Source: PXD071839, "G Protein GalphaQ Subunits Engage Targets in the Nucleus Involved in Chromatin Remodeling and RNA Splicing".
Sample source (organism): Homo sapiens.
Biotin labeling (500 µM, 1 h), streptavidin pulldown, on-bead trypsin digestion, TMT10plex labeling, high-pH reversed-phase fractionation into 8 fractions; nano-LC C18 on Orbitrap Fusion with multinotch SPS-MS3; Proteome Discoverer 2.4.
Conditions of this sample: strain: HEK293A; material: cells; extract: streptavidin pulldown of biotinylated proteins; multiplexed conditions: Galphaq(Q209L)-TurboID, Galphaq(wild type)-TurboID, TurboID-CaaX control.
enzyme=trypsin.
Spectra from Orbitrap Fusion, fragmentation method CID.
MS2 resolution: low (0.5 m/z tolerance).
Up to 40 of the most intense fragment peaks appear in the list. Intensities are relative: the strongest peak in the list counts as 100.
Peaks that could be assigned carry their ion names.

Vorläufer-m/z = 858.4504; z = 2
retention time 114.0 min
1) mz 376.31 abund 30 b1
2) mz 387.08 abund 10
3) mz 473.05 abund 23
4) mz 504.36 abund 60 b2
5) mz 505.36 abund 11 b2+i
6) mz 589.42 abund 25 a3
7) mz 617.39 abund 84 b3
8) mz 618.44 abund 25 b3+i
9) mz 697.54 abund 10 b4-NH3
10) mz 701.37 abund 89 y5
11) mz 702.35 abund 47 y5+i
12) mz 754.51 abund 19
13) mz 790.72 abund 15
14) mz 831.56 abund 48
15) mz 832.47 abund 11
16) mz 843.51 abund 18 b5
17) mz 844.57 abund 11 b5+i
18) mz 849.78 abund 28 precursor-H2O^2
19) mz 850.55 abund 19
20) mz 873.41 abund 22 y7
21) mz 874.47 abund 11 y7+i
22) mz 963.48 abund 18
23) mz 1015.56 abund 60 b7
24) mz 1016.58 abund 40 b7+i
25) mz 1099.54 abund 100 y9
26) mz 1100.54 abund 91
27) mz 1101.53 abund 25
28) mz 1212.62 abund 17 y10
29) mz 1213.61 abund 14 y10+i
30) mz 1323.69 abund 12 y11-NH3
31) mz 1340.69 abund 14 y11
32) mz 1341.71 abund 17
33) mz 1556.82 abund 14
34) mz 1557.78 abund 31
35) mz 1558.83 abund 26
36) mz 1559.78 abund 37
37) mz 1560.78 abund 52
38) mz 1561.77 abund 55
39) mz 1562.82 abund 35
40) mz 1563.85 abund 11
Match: [TMTpro]-AQIPEGDYLSYR 90%
Molecular formula: C71[13C]7H119N17[15N]2O24 | Error: +0.7 ppm | Share of listed intensity explained: 57% | Cleavages seen: 5 of 11 | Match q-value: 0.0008 | Organism: Homo sapiens | Order not shown by the fragments: P4-E5, G6-D7, Y8-R12